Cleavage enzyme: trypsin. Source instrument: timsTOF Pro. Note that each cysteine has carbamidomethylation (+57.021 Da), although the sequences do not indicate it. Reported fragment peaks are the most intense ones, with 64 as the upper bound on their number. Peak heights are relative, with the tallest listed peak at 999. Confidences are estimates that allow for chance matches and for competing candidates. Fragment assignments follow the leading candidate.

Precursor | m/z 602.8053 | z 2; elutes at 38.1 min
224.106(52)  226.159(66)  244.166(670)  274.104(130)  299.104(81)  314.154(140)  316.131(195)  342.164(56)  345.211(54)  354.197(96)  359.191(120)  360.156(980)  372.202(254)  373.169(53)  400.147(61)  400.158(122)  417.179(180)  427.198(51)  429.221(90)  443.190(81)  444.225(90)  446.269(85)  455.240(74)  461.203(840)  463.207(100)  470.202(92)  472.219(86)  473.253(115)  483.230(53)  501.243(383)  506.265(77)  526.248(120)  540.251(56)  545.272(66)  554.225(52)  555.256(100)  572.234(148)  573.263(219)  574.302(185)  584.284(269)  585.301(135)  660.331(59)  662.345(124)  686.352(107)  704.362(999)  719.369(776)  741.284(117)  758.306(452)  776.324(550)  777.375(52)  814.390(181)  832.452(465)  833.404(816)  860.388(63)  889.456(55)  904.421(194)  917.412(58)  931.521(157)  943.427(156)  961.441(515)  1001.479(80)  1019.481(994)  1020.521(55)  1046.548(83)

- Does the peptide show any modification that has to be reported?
  No reportable modification.

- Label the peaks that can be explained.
  244.166 y2; 359.191 y3; 506.265 y4; 704.362 y6; 833.404 y7; 1019.481 y8; 372.202 b3; 501.243 b4; 961.441 b8; 342.164 y3-NH3; 585.301 y5-H2O; 686.352 y6-H2O; 1001.479 y8-H2O; 354.197 b3-H2O; 483.230 b4-H2O; 584.284 b5-H2O; 943.427 b8-H2O; 472.219 b8-H2O^2+; 473.253 a4; 316.131 int WE; 360.156 int PFD; 417.179 int WET; 444.225 int KWE; 461.203 int TPFD; 545.272 int KWET

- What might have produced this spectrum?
  GKWETPFDPK
Assignment confidence: near certain